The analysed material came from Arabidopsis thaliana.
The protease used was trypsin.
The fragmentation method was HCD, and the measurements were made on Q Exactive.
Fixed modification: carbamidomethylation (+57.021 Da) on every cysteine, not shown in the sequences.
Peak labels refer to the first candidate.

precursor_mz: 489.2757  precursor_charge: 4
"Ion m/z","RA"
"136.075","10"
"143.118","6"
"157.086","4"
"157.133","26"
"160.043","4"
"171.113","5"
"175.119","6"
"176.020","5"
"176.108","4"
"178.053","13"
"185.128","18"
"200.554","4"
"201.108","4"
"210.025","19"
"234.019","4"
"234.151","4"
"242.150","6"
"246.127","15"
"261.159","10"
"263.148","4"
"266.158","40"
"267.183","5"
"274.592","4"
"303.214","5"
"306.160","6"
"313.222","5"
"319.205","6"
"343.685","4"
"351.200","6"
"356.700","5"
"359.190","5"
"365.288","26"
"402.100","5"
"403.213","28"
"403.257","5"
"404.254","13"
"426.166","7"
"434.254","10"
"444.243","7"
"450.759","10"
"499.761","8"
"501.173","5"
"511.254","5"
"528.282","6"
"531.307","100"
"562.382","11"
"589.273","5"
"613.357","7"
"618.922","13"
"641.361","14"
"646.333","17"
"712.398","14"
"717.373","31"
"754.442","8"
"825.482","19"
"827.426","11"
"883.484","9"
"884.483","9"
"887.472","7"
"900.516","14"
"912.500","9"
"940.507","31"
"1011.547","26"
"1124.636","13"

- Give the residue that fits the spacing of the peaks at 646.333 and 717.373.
  The peaks are 71.040 apart, matching alanine (A) with residue mass 71.037.

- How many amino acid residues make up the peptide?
  17 residues long.

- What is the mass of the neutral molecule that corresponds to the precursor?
  1953.074 Da, which is the difference m/z − 1.00728 multiplied by 4.

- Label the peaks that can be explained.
  int. GL-CO at 143.12, a2+ at 157.13, int. GL at 171.11, b2+ at 185.13, int. GLA at 242.15, y4++ at 266.16, y2+ at 303.21, y6++ at 359.19, y3+ at 434.25, y8++ at 444.24, y9-H2O++ at 499.76, int. IREE at 528.28, y4+ at 531.31, y5+ at 646.33, b13++ at 712.40, y6+ at 717.37, b7+ at 825.48, y8+ at 887.47, y16-NH3++ at 912.50, b10+ at 1124.64

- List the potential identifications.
  LALIREELEGLADPMRK (confident)

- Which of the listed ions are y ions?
  y2, y3, y4, y5, y6 and y8.

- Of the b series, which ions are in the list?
  b2, b7, b10 and b13.